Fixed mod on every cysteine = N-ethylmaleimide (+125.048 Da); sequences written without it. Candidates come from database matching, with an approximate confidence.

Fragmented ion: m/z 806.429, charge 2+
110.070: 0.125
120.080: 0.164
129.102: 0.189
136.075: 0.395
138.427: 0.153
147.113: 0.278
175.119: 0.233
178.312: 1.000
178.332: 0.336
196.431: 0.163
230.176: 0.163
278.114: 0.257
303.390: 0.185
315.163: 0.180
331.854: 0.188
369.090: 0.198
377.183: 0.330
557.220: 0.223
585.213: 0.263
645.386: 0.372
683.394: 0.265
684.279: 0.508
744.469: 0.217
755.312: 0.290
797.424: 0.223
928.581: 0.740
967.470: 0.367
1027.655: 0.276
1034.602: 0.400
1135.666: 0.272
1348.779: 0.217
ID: MDNSHVALVSLNLAK (99%)
Modified residues: none
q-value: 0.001
Peptide ends: one end was not made by the enzyme
Order not shown by the fragments: M1-D2, N3-H5, S10-A14
Labelled peaks: y(1) +K 147.113, y(6) 645.386, y(7) +V 744.469, y(9) +AL 928.581, y(10) +V 1027.655, y(13)++ +NSH 683.394, b(5) 585.213, b(6) +V 684.279, b(7) +A 755.312, b(9) +LV 967.470, y(1)-H2O 129.102, y(13)-NH3 1348.779, precursor-H2O++ 797.424, imm H 110.070

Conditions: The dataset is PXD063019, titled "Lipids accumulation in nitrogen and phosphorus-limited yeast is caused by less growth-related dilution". Species listed for the study: Yarrowia lipolytica and Rhodotorula toruloides. Experimental condition: strain: IFO0880; material: cells; method: label-free data-dependent acquisition, Orbitrap Fusion Lumos. Proteins were proteolysed with trypsin. These are HCD spectra.